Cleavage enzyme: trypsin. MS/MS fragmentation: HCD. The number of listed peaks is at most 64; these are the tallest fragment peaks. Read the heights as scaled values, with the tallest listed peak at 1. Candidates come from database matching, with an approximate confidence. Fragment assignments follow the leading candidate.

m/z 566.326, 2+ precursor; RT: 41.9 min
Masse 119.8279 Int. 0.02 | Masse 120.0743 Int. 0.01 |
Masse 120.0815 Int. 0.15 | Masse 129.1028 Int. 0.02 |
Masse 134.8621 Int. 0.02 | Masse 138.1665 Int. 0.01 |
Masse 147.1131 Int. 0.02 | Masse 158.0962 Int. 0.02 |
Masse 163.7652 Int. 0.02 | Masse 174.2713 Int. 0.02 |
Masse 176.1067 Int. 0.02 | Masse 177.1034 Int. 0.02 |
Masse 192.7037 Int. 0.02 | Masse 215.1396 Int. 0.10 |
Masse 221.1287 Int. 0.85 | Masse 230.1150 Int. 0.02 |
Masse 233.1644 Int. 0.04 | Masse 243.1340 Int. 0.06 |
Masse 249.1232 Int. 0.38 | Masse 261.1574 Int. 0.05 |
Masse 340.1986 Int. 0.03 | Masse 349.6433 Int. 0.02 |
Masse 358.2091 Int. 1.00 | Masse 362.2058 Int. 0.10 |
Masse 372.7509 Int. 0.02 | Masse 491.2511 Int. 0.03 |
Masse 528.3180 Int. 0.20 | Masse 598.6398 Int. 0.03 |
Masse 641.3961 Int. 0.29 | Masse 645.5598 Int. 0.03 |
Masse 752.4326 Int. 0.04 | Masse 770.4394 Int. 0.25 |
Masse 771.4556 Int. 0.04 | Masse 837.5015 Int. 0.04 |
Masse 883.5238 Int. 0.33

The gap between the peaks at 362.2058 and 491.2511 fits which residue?
Subtraction gives 129.0453, which matches the residue mass of glutamate (E) (129.0426).

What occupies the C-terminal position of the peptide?
Lysine [K].

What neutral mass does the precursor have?
The neutral mass is 1130.637 Da, from (m/z − 1.00728) × 2.

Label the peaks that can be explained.
y1 = 147.1131 | y3 = 261.1574 | y4 = 358.2091 | y6 = 528.3180 | y7 = 641.3961 | y8 = 770.4394 | y9 = 883.5238 | b2 = 249.1232 | b3 = 362.2058 | b4 = 491.2511 | y1-H2O = 129.1028 | y4-H2O = 340.1986 | y8-H2O = 752.4326 | a2 = 221.1287 | int(IE-CO) = 215.1396 | int(IE) = 243.1340 | imm(F) = 120.0815

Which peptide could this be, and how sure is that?
TFIELGLPGGK - high, 99%